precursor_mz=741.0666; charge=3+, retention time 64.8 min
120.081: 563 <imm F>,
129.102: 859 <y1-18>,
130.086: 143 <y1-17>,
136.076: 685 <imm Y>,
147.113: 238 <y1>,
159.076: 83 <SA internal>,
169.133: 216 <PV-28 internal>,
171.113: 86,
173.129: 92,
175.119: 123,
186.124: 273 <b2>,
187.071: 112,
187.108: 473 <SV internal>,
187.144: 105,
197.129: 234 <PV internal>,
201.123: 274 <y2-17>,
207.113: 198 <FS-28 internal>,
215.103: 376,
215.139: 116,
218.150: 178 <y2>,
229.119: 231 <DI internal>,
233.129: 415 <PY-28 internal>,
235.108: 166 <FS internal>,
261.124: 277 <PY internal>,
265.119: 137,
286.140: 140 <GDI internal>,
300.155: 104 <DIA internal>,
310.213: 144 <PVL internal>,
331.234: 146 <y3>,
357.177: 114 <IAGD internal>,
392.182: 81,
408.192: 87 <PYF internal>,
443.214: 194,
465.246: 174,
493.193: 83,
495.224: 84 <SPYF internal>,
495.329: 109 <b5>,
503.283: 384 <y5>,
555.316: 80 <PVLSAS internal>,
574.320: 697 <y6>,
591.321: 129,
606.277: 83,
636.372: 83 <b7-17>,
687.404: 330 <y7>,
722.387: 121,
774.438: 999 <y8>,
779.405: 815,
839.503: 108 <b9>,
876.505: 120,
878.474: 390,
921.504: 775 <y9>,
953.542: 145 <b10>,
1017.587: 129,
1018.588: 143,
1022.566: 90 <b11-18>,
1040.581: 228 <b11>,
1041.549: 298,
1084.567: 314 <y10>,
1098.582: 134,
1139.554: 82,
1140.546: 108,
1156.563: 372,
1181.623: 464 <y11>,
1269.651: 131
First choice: GKPVLSASVNSPYFSIAGDIAK
How sure: high
Modifications: none | Monoisotopic mass: 2220.1790 Da | Mass error: -0.5 ppm | Intensity explained: 70% | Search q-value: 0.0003 | Residues whose order the peaks leave open: G1-K2, P3-L5, S6-V9, G18-D19

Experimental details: Protein digestion was performed with trypsin. Instrument: Orbitrap Exploris 480 (fragmentation by HCD).